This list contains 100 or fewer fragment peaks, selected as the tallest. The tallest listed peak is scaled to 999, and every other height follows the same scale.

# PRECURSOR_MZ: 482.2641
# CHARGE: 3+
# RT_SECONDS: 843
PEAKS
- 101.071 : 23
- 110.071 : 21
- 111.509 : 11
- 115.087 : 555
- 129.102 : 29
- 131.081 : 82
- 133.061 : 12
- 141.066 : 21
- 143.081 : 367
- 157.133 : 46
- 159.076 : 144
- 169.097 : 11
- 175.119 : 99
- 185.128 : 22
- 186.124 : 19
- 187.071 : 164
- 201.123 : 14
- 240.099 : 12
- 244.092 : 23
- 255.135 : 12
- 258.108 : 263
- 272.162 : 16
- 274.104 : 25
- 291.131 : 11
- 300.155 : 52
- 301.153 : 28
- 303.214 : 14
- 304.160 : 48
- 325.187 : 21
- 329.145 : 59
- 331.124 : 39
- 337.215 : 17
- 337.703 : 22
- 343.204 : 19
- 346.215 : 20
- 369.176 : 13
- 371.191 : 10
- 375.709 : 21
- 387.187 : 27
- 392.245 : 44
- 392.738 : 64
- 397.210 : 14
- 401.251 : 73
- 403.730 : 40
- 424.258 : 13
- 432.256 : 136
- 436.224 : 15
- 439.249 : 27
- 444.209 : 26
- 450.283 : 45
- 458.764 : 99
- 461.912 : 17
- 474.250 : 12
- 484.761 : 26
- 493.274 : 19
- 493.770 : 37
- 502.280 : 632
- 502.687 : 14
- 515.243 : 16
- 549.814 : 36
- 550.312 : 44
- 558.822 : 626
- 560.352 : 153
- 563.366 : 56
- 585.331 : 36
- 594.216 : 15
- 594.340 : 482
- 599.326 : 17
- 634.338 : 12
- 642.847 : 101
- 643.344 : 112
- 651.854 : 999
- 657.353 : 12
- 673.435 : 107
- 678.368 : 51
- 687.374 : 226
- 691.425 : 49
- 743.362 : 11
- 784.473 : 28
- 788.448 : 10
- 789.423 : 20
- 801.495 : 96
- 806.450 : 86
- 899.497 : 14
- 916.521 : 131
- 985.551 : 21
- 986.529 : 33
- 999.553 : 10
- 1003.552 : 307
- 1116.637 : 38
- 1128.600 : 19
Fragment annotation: y1 at 175.119, y2 at 304.160, y3 at 432.256, y4 at 560.352, y5 at 673.435, y6 at 801.495, y6(2+) at 401.251, y7 at 916.521, y7(2+) at 458.764, y8 at 1003.552, y8(2+) at 502.280, y9 at 1116.637, y9(2+) at 558.822, y10(2+) at 594.340, y11(2+) at 651.854, y12(2+) at 687.374, b2 at 143.081, b3 at 258.108, b4 at 329.145, y6-NH3 at 784.473, y6-H2O(2+) at 392.245, y6-NH3(2+) at 392.738, y7-NH3 at 899.497, y8-H2O at 985.551, y8-NH3 at 986.529, y8-H2O(2+) at 493.274, y8-NH3(2+) at 493.770, y9-H2O(2+) at 549.814, y9-NH3(2+) at 550.312, y10-H2O(2+) at 585.331, y11-H2O(2+) at 642.847, y11-NH3(2+) at 643.344, y12-H2O(2+) at 678.368, b3-H2O at 240.099, a2 at 115.087, a4 at 301.153, internal AL-CO at 157.133, internal AL at 185.128, internal AD at 187.071, internal LS at 201.123, internal DQ at 244.092, internal ALS at 272.162, internal DAL at 300.155, internal SDQ at 331.124, internal ADAL at 371.191, internal DALS at 387.187, internal LSDQ at 444.209, immonium Q at 101.071
Interpretation: AADALSDQLKKER
Conf.: confident
Chemical formula: C60H105N19O22
Theoretical neutral mass: 1443.7682 Da
Precursor mass error: +1.6 ppm
Explained intensity: 86%
Cleavages seen: 12 of 12
Source protein: Thioredoxin domain (Amuc_0147, B2ULU7)
Protein positions: 203-215
Precursor neutral mass: 1443.770 Da
Order not fixed by the main ion series: none
Probably co-isolated: SADQLFRK, 2+, precursor 482.76. Ions: b2 at 159.076, b3 at 274.104, y2 at 303.214, y3 at 450.283, b5 at 515.243, y4 at 563.366, y5 at 691.425, y6 at 806.450

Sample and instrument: The sample analysed here came from Akkermansia muciniphila ATCC BAA-835. Recorded for this sample: strain: MucT (ATCC BAA-835); material: cells; medium: basal medium; treatment: vehicle control; time: 21 h. Digestion of the proteins employed trypsin. Spectra were acquired by HCD fragmentation; the instrument was Orbitrap Exploris 480.